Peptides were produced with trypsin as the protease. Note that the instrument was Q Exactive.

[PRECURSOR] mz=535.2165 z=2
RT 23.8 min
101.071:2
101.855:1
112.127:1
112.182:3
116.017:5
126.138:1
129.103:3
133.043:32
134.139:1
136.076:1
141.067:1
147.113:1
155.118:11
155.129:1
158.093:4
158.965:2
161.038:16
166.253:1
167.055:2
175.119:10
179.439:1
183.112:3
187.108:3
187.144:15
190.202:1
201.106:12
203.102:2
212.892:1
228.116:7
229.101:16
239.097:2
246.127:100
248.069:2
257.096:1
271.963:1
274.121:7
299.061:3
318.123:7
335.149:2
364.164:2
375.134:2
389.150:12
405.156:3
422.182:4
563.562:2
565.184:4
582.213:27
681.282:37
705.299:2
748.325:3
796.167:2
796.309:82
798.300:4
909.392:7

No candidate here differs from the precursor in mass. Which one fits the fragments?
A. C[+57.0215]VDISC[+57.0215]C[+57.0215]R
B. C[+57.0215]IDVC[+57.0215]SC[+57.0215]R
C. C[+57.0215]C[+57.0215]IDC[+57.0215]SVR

Option B.

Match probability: 0.99
Fragment matches:
a1	133.043
y1-NH3	158.093
y1	175.119
a2	246.127
int C[+57.0215]S	248.069
b2	274.121
y2-NH3	318.123
y2	335.149
int DVC[+57.0215]	375.134
b3	389.150
y3-NH3	405.156
y3	422.182
y4-NH3	565.184
y4	582.213
y5	681.282
y6	796.309
y7	909.392